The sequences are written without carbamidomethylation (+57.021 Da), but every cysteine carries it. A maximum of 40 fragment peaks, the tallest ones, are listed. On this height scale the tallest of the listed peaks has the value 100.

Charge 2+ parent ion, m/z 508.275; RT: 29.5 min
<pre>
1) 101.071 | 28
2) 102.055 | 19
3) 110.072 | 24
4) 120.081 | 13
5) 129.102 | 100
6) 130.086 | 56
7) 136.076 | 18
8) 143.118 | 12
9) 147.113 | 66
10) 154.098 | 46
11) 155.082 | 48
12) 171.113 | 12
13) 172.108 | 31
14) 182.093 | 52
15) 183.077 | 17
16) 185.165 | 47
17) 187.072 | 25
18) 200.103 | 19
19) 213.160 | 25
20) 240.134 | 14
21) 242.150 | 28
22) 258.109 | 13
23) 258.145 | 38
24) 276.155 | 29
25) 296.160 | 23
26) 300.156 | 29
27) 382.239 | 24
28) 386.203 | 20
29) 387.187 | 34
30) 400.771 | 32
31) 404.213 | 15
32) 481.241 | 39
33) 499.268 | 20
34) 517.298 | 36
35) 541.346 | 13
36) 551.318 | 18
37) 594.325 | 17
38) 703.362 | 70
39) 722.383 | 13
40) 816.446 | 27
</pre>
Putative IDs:
1) QALGELQEK (99%)
Formula: C43H74N12O16
Calculated mass: 1014.5346 Da
Matched intensity: 73%
Backbone bonds with an ion: 6 of 8
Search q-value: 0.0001
Organism: Mus musculus
Neutral mass: 1014.535 Da
Order taken from the database: Q1-A2, G4-E5
Annotation: a1 at 101.071, imm E at 102.055, y1-H2O at 129.102, y1-NH3 at 130.086, internal-LG-CO at 143.118, y1 at 147.113, internal-LG at 171.113, a2 at 172.108, b2-H2O at 182.093, b2-NH3 at 183.077, internal-GE at 187.072, b2 at 200.103, internal-LQ at 242.150, internal-QE at 258.109, y2-H2O at 258.145, y2 at 276.155, b3-NH3 at 296.160, internal-LGE at 300.156, y3-H2O at 386.203, y3-NH3 at 387.187, y3 at 404.213, b5-H2O at 481.241, parent-H2O^2+ at 499.268, y4 at 517.298, b6-H2O at 594.325, y6 at 703.362, b7-H2O at 722.383, y7 at 816.446

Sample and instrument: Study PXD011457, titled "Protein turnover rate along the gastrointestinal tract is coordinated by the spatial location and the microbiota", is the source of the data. Derived from Mus musculus. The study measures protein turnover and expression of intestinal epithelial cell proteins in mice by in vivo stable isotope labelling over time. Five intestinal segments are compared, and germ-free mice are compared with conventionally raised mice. Sample conditions: fraction: SAX fraction pH 11. Digest: trypsin. The spectra were recorded with HCD fragmentation.